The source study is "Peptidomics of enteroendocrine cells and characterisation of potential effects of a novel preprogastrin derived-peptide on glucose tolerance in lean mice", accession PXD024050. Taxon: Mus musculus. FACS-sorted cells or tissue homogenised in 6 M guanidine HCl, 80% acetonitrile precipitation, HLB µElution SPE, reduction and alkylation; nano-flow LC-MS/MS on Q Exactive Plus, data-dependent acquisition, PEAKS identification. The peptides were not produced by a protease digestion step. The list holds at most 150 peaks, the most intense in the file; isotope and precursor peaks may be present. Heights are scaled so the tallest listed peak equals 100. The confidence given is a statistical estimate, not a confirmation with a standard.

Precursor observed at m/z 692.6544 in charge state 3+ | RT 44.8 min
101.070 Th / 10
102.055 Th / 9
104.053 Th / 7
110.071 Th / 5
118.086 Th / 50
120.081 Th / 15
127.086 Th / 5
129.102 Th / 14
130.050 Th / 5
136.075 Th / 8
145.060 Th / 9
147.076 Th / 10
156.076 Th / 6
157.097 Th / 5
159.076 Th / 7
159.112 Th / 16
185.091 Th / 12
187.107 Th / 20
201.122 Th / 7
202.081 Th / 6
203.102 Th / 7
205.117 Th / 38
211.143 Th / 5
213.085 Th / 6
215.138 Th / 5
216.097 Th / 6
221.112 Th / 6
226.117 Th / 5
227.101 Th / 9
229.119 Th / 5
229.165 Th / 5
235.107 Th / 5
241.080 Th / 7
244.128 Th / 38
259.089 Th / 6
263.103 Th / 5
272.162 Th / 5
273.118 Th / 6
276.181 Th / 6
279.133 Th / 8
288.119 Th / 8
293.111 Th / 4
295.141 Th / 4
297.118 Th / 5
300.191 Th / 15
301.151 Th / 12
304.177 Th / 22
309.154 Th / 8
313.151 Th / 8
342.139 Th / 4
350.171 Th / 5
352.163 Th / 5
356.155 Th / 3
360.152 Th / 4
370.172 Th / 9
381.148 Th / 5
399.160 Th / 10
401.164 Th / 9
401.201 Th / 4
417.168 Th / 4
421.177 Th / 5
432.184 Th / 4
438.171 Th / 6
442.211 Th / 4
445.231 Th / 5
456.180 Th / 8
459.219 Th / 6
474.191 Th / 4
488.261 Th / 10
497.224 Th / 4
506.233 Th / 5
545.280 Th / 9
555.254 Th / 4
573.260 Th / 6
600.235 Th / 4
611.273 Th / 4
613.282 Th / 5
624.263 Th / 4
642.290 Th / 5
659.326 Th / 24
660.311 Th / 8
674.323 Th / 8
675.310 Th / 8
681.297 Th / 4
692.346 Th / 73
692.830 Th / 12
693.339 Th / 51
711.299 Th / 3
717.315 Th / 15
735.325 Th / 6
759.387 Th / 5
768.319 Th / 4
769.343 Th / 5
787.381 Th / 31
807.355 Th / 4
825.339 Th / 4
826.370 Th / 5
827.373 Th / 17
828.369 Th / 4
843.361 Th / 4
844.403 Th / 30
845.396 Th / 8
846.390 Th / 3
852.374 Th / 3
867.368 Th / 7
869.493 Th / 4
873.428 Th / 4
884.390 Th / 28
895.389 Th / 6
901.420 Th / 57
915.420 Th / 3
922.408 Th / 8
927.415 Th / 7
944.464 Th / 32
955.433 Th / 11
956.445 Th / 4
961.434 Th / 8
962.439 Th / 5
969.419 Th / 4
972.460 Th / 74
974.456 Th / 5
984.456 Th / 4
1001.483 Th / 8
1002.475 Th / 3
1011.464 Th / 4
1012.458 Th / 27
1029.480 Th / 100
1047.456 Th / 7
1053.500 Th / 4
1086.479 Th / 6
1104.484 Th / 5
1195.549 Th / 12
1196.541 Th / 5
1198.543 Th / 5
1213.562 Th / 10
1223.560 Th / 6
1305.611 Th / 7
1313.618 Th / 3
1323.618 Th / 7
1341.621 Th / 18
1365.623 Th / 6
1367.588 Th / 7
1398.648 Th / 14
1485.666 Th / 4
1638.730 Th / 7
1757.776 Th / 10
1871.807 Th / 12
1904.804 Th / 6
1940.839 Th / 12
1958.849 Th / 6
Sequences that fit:
1) RFPSGNQGGAGPSQGSGGGTGGSV, 99%
Modified residues: none
Chemical formula: C83H130N30O33
Theoretical neutral mass: 2074.9417 Da
Mass error: -0.1 ppm
Bonds covered: 16 of 23
Order taken from the database: R1-F2, P3-S4, P12-S13, G17-T20
Explained peaks:
101.070	immonium Q
118.086	y1
120.081	immonium F
145.060	internal SG
157.097	internal PS-28
159.076	internal GT
185.091	internal PS
187.107	y2-18
202.081	internal GSG
205.117	y2
216.097	internal SQ
226.117	internal AGP
244.128	y3-18
273.118	internal SQG
276.181	a2
295.141	internal PSQ-18
301.151	y4-18
304.177	b2
313.151	internal PSQ
356.155	internal PSGN
360.152	internal SQGS
370.172	internal GPSQ
442.211	b9-18(2+)
459.219	y6-18
488.261	b4
506.233	b11-18(2+)
545.280	b5
555.254	b12-17(2+)
573.260	y8-18
642.290	b6-17
659.326	b6
717.315	y10-18
735.325	y10
759.387	a7
787.381	b7
827.373	b8-17
844.403	b8
873.428	a9
884.390	b9-17
901.420	b9
927.415	b22-18(2+)
944.464	a10
955.433	b10-17
972.460	b10
1001.483	a11
1011.464	b11-18
1012.458	b11-17
1029.480	b11
1047.456	y13
1086.479	y14-18
1104.484	y14
1195.549	b13-18
1213.562	b13
1323.618	b14-18
1341.621	b14
1398.648	b15
1485.666	b16
1638.730	b19-18
1757.776	b20
1871.807	b22
1940.839	b23-18
1958.849	b23